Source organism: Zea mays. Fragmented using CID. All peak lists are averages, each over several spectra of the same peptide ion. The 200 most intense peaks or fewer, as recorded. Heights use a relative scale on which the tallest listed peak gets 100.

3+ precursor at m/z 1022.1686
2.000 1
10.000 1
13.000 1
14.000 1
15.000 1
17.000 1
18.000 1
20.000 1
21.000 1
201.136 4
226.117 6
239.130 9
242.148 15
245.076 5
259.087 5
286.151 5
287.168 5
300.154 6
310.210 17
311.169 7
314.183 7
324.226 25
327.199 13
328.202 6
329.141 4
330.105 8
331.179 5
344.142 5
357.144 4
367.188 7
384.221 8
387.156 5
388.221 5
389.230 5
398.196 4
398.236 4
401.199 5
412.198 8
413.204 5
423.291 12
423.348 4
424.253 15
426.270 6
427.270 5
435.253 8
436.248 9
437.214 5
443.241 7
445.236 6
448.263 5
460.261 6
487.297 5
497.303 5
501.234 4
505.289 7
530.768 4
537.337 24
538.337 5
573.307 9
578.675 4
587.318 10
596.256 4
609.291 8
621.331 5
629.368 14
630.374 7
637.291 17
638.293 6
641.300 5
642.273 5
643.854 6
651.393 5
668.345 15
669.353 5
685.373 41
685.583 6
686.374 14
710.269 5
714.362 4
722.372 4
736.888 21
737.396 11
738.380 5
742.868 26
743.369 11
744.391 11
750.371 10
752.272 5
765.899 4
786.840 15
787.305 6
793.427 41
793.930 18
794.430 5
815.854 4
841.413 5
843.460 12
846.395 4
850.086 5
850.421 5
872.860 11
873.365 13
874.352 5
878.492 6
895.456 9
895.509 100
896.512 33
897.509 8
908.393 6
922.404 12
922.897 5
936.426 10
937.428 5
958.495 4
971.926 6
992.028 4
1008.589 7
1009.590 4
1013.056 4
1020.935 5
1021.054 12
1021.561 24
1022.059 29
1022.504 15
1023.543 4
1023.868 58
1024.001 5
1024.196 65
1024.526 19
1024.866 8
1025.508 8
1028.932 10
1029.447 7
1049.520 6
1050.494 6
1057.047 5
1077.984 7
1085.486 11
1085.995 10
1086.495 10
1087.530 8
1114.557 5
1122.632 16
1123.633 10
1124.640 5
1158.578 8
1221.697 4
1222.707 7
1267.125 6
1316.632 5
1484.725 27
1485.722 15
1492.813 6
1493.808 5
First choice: LQAIM(ox)SC(cam)HQC(cam)GGNVGDVVNIPIPQWVR
Conf.: fairly high
Modifications: oxidation on M5, carbamidomethylation on C7 and carbamidomethylation on C10
Formula: C131H210N40O39S3
Calculated monoisotopic mass: 3063.4841 Da
Labelled peaks: 242.148 [b2], 286.151 [y4-NH3 2+], 324.226 [internal IPI], 327.199 [internal VNI], 328.202 [internal VNI M+1], 412.198 [internal PQW], 413.204 [internal PQW M+1], 424.253 [internal VNIP], 426.270 [b4], 436.248 [internal PIPQ], 443.241 [y3-NH3], 448.263 [y7 2+], 460.261 [y3], 573.307 [b5], 668.345 [y5-NH3], 669.353 [y5-NH3 M+1], 685.373 [y5], 686.374 [y5 M+1], 738.380 [y13-NH3 2+], 786.840 [b14 2+], 872.860 [b16 2+], 873.365 [b16 2+ M+1], 878.492 [y7-NH3], 895.509 [y7], 896.512 [y7 M+1], 897.509 [y7 M+2], 922.404 [b17 2+], 922.897 [b17 2+ M+1], 971.926 [b18 2+], 1008.589 [y8], 1009.590 [y8 M+1], 1028.932 [b19 2+], 1029.447 [b19 2+ M+1], 1085.486 [b9], 1086.495 [b9 M+1], 1114.557 [y20-NH3 2+], 1122.632 [y9], 1123.633 [y9 M+1], 1124.640 [y9 M+2], 1221.697 [y10], 1492.813 [y13], 1493.808 [y13 M+1]